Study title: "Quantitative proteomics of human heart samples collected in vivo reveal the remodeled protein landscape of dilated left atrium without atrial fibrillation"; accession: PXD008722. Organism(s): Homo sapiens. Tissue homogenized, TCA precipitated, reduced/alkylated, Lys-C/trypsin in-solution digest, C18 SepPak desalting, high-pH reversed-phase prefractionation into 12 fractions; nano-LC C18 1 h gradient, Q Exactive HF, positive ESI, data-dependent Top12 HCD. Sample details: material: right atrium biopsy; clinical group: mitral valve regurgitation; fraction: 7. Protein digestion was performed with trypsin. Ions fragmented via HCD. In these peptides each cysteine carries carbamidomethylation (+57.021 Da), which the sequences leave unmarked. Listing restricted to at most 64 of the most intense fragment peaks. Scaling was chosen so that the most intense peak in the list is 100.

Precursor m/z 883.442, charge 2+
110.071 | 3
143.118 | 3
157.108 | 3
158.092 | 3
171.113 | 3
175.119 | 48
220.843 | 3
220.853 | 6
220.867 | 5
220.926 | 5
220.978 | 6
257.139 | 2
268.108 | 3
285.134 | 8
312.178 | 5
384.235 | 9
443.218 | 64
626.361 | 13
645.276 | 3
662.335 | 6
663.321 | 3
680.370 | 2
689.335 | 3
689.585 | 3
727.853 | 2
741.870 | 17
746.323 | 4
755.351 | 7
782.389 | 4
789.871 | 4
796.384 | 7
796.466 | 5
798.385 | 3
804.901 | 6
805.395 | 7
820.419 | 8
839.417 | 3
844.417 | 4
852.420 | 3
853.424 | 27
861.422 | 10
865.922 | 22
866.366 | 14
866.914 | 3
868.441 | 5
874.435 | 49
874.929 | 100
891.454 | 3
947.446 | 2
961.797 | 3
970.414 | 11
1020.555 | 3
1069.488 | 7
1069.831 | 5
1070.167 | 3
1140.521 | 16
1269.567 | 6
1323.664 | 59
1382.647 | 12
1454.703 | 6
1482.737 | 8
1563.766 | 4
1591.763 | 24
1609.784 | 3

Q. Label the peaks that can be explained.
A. y1 at 175.12; y2 at 312.18; y3 at 443.22; y5 at 645.28; y6 at 746.32; y8 at 970.41; y9 at 1069.49; y10 at 1140.52; y11 at 1269.57; y12 at 1382.65; y14^2+ at 798.39; b2 at 171.11; b4 at 384.24; b6 at 626.36; b8 at 796.47; b10 at 1020.56; b13 at 1323.66; b13^2+ at 662.34; b14 at 1454.70; b14^2+ at 727.85; b15 at 1591.76; b15^2+ at 796.38; y1-H2O at 157.11; y1-NH3 at 158.09; y14-NH3^2+ at 789.87; y15-NH3^2+ at 839.42; b7-NH3 at 680.37; a2 at 143.12; a15 at 1563.77; parent-H2O^2+ at 874.44; parent-NH3^2+ at 874.93; imm H at 110.07

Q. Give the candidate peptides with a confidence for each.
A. AVGRLEAVSHTSDMHR (99%)

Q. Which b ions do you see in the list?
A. b2, b4, b6, b8, b10, b13, b14 and b15.

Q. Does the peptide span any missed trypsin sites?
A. The missed-cleavage count is 1, with no cut after R4.